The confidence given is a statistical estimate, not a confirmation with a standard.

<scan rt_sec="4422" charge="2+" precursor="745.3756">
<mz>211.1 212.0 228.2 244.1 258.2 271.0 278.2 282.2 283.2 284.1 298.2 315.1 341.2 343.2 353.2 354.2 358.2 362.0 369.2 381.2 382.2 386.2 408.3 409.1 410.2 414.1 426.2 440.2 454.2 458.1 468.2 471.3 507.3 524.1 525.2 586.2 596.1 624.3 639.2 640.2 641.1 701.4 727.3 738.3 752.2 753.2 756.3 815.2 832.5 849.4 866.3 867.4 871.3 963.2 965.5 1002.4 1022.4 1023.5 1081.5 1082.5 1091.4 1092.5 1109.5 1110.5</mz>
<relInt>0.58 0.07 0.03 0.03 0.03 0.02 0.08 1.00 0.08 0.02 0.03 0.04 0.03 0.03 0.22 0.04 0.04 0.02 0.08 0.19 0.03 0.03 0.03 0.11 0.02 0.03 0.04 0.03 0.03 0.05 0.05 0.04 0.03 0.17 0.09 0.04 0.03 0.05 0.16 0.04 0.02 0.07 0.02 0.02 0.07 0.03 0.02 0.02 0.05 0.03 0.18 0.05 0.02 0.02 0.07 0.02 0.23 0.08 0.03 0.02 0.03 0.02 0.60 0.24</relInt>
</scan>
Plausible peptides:
* PIAVSGVNIDDMMK	99%
Modified residues: none
Calculated monoisotopic mass: 1488.7316 Da
Explained intensity: 76%
Cleavages seen: 11 of 13
From protein: Glucose-6-phosphate isomerase (pgi, P80860)
Organism: Bacillus subtilis
Interpreted peaks: 278.2 [y2], 409.1 [y3], 524.1 [y4], 639.2 [y5], 866.3 [y7], 965.5 [y8], 1022.4 [y9], 1109.5 [y10], 211.1 [b2], 282.2 [b3], 381.2 [b4], 468.2 [b5], 624.3 [b7], 738.3 [b8], 1081.5 [b11], 849.4 [y7-17], 1091.4 [y10-18], 507.3 [b6-18], 353.2 [a4], 440.2 [a5], 382.2 [b4+i], 410.2 [y3+i], 640.2 [y5+i], 867.4 [y7+i], 1023.5 [y9+i], 1082.5 [b11+i], 1110.5 [y10+i]

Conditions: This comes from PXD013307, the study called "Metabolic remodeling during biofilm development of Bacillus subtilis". The biological material was derived from Bacillus subtilis subsp. subtilis NCIB 3610 = ATCC 6051 = DSM 10. Recorded for this sample: strain: NCIB 3610; material: pellicle biofilm cells; time: 28 h. The proteins underwent trypsin digestion. Fragmented by HCD. The fragment scans are low resolution (about ±0.5 m/z).